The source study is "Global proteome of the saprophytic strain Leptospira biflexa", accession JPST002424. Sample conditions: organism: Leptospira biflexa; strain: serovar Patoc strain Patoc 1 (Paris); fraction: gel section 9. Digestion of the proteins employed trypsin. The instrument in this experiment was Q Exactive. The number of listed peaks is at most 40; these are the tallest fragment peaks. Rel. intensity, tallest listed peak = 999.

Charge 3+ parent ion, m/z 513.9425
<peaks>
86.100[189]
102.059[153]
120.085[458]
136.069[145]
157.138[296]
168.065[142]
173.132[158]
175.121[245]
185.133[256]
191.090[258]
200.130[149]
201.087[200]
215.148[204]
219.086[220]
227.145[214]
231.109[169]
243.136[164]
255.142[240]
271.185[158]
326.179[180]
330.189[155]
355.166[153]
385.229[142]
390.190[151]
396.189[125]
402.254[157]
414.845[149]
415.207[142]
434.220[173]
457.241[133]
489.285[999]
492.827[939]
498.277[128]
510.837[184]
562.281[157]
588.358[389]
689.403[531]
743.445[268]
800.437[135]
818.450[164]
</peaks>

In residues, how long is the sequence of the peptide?
A total of 14 residues.

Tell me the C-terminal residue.
Arginine, R.

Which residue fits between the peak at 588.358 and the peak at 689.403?
The distance between the peaks is 101.045, which fits the residue mass of threonine (T), 101.048.

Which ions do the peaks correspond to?
imm. L/I at 86.10, imm. E at 102.06, imm. F at 120.09, y1 at 175.12, a2 at 191.09, b2 at 219.09, y2-NH3 at 271.19, y3-NH3 at 385.23, y3 at 402.25, b4-H2O at 415.21, y4 at 489.29, b5-H2O at 562.28, y5 at 588.36, y6 at 689.40, y7-H2O at 800.44, y7 at 818.45

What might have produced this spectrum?
M[Oxidation]ALTFAAETVSNIR
ID confidence: 99%

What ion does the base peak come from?
The peak at m/z 489.285 is the ion y4, which here means the last 4 residues (SNIR), charge 1+.

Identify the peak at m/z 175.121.
The ion at m/z 175.121 is y1, corresponding to the last residue (R), charge 1+.